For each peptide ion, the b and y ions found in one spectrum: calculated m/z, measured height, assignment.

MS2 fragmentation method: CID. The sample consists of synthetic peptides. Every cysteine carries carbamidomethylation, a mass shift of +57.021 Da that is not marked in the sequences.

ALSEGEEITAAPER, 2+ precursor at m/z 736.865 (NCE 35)
<peaks>
272.160:1 b3+
304.162:1 y2+
379.214:1 y7++
401.203:100 b4+
401.214:100 y3+
443.735:1 y8++
458.225:1 b5+
472.251:88 y4+
508.256:1 y9++
536.767:1 y10++
543.289:35 y5+
587.267:6 b6+
601.288:3 y11++
644.336:71 y6+
644.804:71 y12++
701.346:1 y13++
716.310:10 b7+
757.420:21 y7+
829.394:23 b8+
886.463:19 y8+
930.441:16 b9+
1001.479:36 b10+
1015.505:6 y9+
1072.516:77 b11+
1072.527:77 y10+
1169.568:1 b12+
1201.570:3 y11+
1288.602:5 y12+
1298.611:2 b13+
</peaks>

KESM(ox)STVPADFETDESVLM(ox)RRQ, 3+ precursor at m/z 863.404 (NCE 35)
<peaks>
258.145:1 b2+
290.126:1 b5++
303.178:1 y2+
345.177:1 b3+
360.203:1 y5++
390.184:1 b7++
453.253:1 y7++
459.279:1 y3+
474.229:1 b9++
492.212:1 b4+
517.774:4 y8++
531.742:1 b10++
575.288:1 y9++
579.244:1 b5+
605.276:1 b11++
606.314:1 y4+
625.812:2 y10++
680.292:1 b6+
690.333:1 y11++
719.398:1 y5+
720.322:1 b13++
763.867:10 y12++
779.360:4 b7+
818.466:1 y6+
821.380:21 y13++
842.356:100 b15++
876.413:1 b8+
885.872:1 b16++
905.425:24 y15++
905.499:24 y7+
935.407:1 b17++
947.450:1 b9+
954.960:5 y16++
991.949:1 b18++
1005.483:5 y17++
1034.541:1 y8+
1049.000:7 y18++
1062.477:3 b10+
1065.466:1 b19++
1122.517:1 y19++
1143.517:1 b20++
1149.568:1 y9+
1166.033:10 y20++
1209.546:1 b11+
1221.567:3 b21++
1230.554:5 y21++
1250.616:1 y10+
1338.588:1 b12+
1379.658:1 y11+
1439.636:1 b13+
1526.727:1 y12+
1554.663:1 b14+
1683.705:1 b15+
1869.806:1 b17+
1908.912:1 y16+
1982.890:1 b18+
</peaks>

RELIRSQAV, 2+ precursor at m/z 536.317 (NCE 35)
<peaks>
189.123:5 y2+
256.663:1 b4++
286.151:9 b2+
317.182:3 y3+
334.714:26 b5++
337.203:1 y6++
378.230:12 b6++
399.235:10 b3+
404.214:5 y4+
442.259:22 b7++
458.267:3 y8++
477.778:100 b8++
512.319:28 b4+
560.315:5 y5+
668.420:5 b5+
673.399:8 y6+
755.452:3 b6+
786.483:25 y7+
883.511:1 b7+
915.526:24 y8+
954.548:1 b8+
</peaks>